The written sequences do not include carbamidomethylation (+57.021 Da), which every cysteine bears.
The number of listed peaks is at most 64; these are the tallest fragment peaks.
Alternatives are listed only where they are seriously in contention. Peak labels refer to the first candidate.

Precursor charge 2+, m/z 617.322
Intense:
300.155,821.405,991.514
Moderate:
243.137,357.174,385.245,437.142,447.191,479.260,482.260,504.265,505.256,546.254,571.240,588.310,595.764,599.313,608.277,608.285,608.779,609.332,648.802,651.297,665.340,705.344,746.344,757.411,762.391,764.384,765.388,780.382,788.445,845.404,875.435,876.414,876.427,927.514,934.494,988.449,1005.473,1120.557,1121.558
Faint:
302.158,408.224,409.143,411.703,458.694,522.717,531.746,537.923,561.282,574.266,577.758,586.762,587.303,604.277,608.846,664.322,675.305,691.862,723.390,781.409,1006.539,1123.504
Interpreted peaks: y4 = 504.27, y5 = 651.30, y6 = 764.38, y7 = 821.41, y8 = 934.49, y9 = 991.51, y10 = 1120.56, b2 = 243.14, b3 = 300.16, y5-CH4SO = 587.30, y7-CH4SO = 757.41, y9-CH4SO = 927.51, internal-EGIG = 357.17, internal-GLM(+15.99)E = 447.19, y10+i = 1121.56
Candidate: IEGIGLM(+15.99)EVEK
ID confidence: firm, 99%
Mods: oxidation on M7 | Molecular formula: C53H92N12O19S | Bonds covered: 7 of 10 | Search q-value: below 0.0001 | Precursor neutral mass: 1232.629 Da

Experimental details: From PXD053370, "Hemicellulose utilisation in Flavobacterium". Sample origin: Flavobacterium sp. F52. Experimental condition: material: whole cells; medium: minimal A medium with glucose. The protein sample was treated with trypsin for digestion. Measured on Orbitrap Fusion.